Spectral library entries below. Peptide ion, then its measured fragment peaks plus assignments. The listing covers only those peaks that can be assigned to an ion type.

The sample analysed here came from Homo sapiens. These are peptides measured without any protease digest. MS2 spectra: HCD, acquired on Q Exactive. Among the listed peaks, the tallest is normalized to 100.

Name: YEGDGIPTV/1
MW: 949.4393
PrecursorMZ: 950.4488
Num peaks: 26
70.07 10 imm(P)
86.10 6 imm(L/I)
136.08 9 imm(Y)
143.12 2 int(GI-CO)
171.11 5 int(GI)
199.11 23 int(PT)
219.13 8 y2
230.08 2 int(GDG)
265.12 2 a2
286.14 3 int(DGI)
293.11 14 b2
298.18 6 y3-H2O
302.10 2 int(EGD)
316.19 100 y3
343.16 7 int(GDGI)
350.13 7 b3
359.12 3 int(EGDG)
429.27 2 y4
447.15 4 b4-H2O
465.16 16 b4
494.19 3 a5
504.17 4 b5-H2O
522.18 9 b5
607.27 58 a6
617.26 17 b6-H2O
635.27 23 b6
Posterior probability: 0.99

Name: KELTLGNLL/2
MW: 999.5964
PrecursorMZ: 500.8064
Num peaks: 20
84.04 3 imm(E-H2O)
84.08 6 imm(K-NH3)
86.10 100 imm(L/I)
87.06 5 imm(N)
102.06 6 imm(E)
132.10 26 y1
172.07 3 int(GN)
215.14 3 int(LT)
240.13 3 b2-H2O
243.13 5 int(EL)
245.19 7 y2
285.16 2 int(LGN)
353.22 2 b3-H2O
371.23 2 b3
472.28 2 b4
585.36 4 b5
642.38 4 b6
739.40 6 b7-NH3
756.43 13 b7
869.51 5 b8
Posterior probability: 0.99

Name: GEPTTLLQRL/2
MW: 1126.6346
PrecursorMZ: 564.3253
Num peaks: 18
84.04 8 imm(E-H2O)
86.10 78 imm(L/I)
102.06 9 imm(E)
132.10 30 y1
159.08 26 a2
187.07 21 b2
282.14 10 int(PTT-H2O)
288.20 5 y2
300.15 6 int(PTT)
413.24 5 int(PTTL)
416.26 15 y3
462.29 9 y8-H2O 2+
471.29 100 y8 2+
529.35 31 y4
642.43 23 y5
743.48 45 y6
844.52 23 y7
941.58 32 y8
Posterior probability: 0.99

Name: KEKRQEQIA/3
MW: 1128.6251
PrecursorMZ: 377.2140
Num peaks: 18
84.04 9 imm(E-H2O)
84.08 40 imm(K-NH3)
86.10 99 imm(L/I)
90.06 51 y1
101.07 3 imm(Q)
102.06 5 imm(E)
203.14 6 y2
240.13 6 b2-H2O
241.12 2 b2-NH3
372.70 3 y6 2+
391.22 10 b6-H2O 2+
400.23 10 b6 2+
455.25 7 b7-H2O 2+
455.74 46 b7-NH3 2+
464.25 100 b7 2+
512.28 13 b8-NH3 2+
520.80 29 b8 2+
927.50 3 b7
Posterior probability: 0.90